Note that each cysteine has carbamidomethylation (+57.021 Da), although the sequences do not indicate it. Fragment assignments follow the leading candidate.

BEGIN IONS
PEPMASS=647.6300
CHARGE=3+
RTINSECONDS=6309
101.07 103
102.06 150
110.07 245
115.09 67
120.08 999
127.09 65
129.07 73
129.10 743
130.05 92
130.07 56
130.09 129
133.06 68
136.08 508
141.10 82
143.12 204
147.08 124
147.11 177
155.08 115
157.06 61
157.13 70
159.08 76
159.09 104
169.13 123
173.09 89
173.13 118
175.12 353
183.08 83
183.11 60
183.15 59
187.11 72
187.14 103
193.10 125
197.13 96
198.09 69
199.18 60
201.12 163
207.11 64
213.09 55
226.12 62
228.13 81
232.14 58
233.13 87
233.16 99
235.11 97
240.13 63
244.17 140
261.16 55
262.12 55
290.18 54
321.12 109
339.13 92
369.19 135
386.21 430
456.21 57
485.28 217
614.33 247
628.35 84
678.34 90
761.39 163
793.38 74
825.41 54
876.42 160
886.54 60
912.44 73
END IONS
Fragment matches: 101.07 immonium Q, 102.06 a1, 120.08 immonium F, 173.09 a2, 175.12 y1, 183.08 b2-H2O, 369.19 y3-NH3, 386.21 y3, 456.21 b5-H2O, 485.28 y4, 614.33 y5, 761.39 y6, 876.42 y7
Putative IDs: {"EASSVSDFNQN(+0.98)FEVPNR": "75%", "EASSVSDFNQNFEVPNR via the M+1 peak": "10%"}
Deamidation and a 13C precursor both add about 1 Da.
Source protein: Myeloid cell nuclear differentiation antigen (MNDA, P41218) | Measured neutral mass: 1939.868 Da

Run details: Species of origin: Homo sapiens. The study maps proteome changes in primary human peripheral blood mononuclear cells after inflammatory stimulation and after treatment of activated cells with the glucocorticoid dexamethasone. This dataset holds the nuclear protein fraction of stimulated, dexamethasone-treated cells from three donors, each split into four fractions and measured twice. Sample conditions: material: peripheral blood mononuclear cells; treatment: inflammatory stimulation plus dexamethasone; extract: nuclear proteins; method: Q Exactive LC-MS/MS. Proteins were cut into peptides with trypsin. Precursor fragmentation: HCD.